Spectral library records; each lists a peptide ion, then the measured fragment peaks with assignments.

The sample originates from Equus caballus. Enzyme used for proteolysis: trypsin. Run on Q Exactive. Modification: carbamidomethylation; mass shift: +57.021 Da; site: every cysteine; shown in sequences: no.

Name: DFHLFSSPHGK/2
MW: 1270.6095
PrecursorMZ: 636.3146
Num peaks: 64
101.072 3
102.056 3
110.072 100 imm H
112.088 6
113.071 3
115.087 3
116.071 3
120.081 14 imm F
129.103 9 y1-H2O
130.087 3 y1-NH3
133.043 3
136.076 5
138.067 4
147.113 4 y1
157.109 3
158.093 4
166.062 6
175.119 39
195.088 3 int(HG)
204.135 14 y2
207.125 7 int(PH-CO)
223.156 12 int(HL-CO)
233.165 2
235.108 8 a2
235.120 11 int(PH)
251.151 10 int(HL)
268.109 3
285.135 7 int(FH)
286.152 7
310.151 3
341.194 11 y3
351.178 4
356.172 2
380.209 3
382.152 15 b3-H2O
398.220 4 int(FHL)
400.162 42 b3
420.236 6 y4-H2O
438.247 18 y4
496.259 2 y9-H2O²⁺
505.265 5 y9²⁺
513.247 7 b4
525.280 3 y5
528.257 3
542.201 2
587.704 2
590.706 4
591.207 5
596.710 6
602.712 3
603.213 3
605.268 5
605.715 5
611.717 7
612.310 7 y6
620.723 3
621.225 6
626.723 6
660.314 3 b5
741.367 2 y7-H2O
759.380 21 y7
816.370 2 b7-H2O
872.464 12 y8
1232.502 3
Assignment confidence: secure